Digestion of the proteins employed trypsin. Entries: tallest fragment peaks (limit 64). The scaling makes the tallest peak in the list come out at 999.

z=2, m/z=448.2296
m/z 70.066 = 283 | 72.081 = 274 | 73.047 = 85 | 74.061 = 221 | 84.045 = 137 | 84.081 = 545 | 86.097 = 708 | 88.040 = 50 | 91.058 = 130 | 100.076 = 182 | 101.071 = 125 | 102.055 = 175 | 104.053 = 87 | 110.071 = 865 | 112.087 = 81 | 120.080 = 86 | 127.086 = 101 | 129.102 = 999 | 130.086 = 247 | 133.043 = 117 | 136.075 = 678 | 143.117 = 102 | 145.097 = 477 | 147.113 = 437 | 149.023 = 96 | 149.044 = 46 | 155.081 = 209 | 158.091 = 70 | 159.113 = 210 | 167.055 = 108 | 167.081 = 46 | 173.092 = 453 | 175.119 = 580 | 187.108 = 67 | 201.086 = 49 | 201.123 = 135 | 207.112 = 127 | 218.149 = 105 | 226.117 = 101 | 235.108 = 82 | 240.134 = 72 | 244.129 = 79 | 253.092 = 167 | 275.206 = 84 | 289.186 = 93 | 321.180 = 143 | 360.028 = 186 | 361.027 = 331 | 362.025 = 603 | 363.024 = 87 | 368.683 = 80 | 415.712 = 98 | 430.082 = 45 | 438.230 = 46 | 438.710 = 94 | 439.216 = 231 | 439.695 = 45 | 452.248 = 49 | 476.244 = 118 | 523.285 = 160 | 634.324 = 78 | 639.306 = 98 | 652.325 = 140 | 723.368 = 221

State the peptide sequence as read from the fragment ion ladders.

At charge 2+, a precursor m/z of 448.2296 gives a neutral mass of 894.445 Da.

Start at 19.018 (water plus a proton) and follow the y series from the C-terminus:
y1 147.113: +128.095 = K
y2 218.149: +71.036 = A
y3 289.186: +71.037 = A
y4 452.248: +163.062 = Y
y5 523.285: +71.037 = A
y6 652.325: +129.040 = E
y7 723.368: +71.043 = A
Last y ion to whole peptide (MH+): 172.08 = perhaps A + T (order unknown)

From a start of one proton (1.007), the b ions read from the N-terminal end:
b2 173.092: +172.085 = perhaps A + T (order unknown)
b3 244.129: +71.037 = A

The steps fix [gap 172.085]AEAYAAK, where a mass stands for residues that they leave open.

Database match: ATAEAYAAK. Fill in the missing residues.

172.085: AT, 172.085 by calculation
The whole peptide comes to 894.445 Da, against 894.445 measured.

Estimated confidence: high
Fragment assignments: 129.10 y1-H2O+; 136.08 imm(Y); 84.08 imm(K-NH3); 145.10 a2+; 173.09 b2+; 147.11 y1+; 130.09 y1-NH3+; 74.06 imm(T); 723.37 y7+; 155.08 b2-H2O+; 102.06 imm(E); 523.29 y5+; 652.33 y6+; 84.05 imm(E-H2O); 201.12 y2-NH3+; 218.15 y2+; 226.12 b3-H2O+; 289.19 y3+; 244.13 b3+; 634.32 y6-H2O+; 452.25 y4+